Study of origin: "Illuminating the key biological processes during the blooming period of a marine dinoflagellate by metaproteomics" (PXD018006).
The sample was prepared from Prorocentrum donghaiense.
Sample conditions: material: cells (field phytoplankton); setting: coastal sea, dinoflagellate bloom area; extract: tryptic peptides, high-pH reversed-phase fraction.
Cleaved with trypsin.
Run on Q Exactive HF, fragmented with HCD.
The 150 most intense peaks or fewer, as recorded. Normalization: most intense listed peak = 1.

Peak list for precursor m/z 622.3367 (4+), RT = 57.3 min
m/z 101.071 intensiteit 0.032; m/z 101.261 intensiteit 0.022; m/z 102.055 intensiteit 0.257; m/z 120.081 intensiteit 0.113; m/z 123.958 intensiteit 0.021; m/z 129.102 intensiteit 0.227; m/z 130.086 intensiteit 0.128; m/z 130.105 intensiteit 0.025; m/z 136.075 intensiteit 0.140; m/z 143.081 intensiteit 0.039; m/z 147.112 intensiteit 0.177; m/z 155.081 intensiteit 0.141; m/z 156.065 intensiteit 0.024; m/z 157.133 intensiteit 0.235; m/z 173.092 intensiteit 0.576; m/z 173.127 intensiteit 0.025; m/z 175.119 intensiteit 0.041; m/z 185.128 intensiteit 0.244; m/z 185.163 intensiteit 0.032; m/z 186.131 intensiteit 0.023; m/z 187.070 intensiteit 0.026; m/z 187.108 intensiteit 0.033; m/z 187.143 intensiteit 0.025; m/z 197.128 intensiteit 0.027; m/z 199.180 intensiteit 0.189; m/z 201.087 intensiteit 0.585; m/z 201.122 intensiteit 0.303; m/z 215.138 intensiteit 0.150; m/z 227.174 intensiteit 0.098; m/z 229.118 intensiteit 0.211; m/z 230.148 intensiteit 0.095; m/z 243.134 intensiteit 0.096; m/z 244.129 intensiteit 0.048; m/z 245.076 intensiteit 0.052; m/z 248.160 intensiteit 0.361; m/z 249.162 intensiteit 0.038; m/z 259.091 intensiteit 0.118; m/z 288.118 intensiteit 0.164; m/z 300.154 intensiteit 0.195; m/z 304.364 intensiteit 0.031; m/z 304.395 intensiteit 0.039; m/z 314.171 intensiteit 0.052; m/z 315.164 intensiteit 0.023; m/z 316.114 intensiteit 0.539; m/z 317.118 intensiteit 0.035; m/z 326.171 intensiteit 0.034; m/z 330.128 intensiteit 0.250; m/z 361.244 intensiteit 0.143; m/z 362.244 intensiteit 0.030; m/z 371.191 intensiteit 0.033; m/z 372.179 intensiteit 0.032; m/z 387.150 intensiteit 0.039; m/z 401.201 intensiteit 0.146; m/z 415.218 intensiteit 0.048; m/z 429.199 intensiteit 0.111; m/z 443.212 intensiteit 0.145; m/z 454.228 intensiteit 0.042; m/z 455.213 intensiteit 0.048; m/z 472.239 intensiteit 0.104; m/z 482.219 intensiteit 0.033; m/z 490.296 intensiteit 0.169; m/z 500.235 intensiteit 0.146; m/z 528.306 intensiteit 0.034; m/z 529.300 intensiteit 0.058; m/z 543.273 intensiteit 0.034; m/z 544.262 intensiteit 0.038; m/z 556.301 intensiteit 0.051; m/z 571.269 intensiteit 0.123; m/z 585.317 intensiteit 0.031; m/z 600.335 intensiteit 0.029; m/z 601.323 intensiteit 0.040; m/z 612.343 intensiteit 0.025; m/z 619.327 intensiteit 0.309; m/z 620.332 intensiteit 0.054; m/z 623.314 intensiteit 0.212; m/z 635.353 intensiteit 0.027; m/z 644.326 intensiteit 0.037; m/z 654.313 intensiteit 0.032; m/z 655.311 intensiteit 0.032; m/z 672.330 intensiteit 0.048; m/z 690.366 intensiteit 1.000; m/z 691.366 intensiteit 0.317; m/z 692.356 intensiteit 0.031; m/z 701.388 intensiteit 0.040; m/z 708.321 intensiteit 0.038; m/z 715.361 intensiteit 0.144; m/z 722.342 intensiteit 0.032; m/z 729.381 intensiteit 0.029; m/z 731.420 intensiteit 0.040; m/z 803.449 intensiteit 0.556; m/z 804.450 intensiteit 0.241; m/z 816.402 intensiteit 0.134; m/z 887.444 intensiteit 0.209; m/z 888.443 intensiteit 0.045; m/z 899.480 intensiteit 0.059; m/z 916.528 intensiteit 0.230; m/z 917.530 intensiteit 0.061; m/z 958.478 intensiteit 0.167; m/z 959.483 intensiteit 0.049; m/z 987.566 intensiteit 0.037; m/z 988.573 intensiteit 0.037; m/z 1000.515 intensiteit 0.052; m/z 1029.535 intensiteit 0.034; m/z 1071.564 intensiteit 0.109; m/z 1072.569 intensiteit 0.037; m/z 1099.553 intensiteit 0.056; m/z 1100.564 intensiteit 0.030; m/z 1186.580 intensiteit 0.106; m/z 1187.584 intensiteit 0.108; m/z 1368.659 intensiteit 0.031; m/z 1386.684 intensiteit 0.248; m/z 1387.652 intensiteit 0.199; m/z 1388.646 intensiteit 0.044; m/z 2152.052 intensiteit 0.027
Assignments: y6 = 690.366 | b2 = 201.087 | a2 = 173.092 | y7 = 803.449 | b3 = 316.114 | y2 = 248.160 | y6 iso1 = 691.366 | y5 = 619.327 | int(DL-CO) = 201.122 | immonium E = 102.055 | int(AEE) = 330.128 | b14 = 1386.684 | int(LA) = 185.128 | y7 iso1 = 804.450 | int(LA-CO) = 157.133 | y8 = 916.528 | y1-H2O = 129.102 | int(DL) = 229.118 | int(DLA) = 300.154 | int(LL-CO) = 199.180 | y1 = 147.112 | y4 = 490.296 | a3 = 288.118 | int(LT) = 215.138 | a4 = 401.201 | b5 = 500.235 | int(LAEE) = 443.212 | y3 = 361.244 | y1-NH3 = 130.086 | b6 = 571.269 | int(EE) = 259.091 | b4 = 429.199 | a11 = 1071.564 | a5 = 472.239 | int(LL) = 227.174 | int(EI) = 243.134 | y2-H2O = 230.148 | y8 iso1 = 917.530 | y17-NH3++ = 899.480 | b11 = 1099.553 | y5 iso1 = 620.332 | int(LAE) = 314.171 | int(ED) = 245.076 | int(DK) = 244.129 | b7 = 672.330 | y5-H2O = 601.323 | int(AA) = 143.081 | y2 iso1 = 249.162 | a11 iso1 = 1072.569 | y9 = 987.566 | y9 iso1 = 988.573 | a7 = 644.326 | b3 iso1 = 317.118 | a6 = 543.273 | int(DLAA) = 371.191 | b5-H2O = 482.219 | int(EEI) = 372.179 | b7-H2O = 654.313 | b14-H2O = 1368.659 | b11 iso1 = 1100.564 | y3 iso1 = 362.244 | y12-NH3++ = 635.353 | int(LT-H2O) = 197.128 | int(AD) = 187.070 | y1-H2O iso1 = 130.105 | int(LT-CO) = 187.143 | int(ADK) = 315.164 | int(LA) iso1 = 186.131
ID: AEDLAATADKLTADIALLAEEITK (confidence 99%)
Modifications: none; Molecular formula: C108H184N26O40; Calculated mass: 2485.3163 Da; Precursor error: +0.6 ppm; Bonds covered: 17 of 23; Source protein: Uncharacterized protein (PCOR1329_LOCUS62020, A0ABN9W002); Location: 32-55; Residues whose order the peaks leave open: A1-E2, A8-L11, T12-D14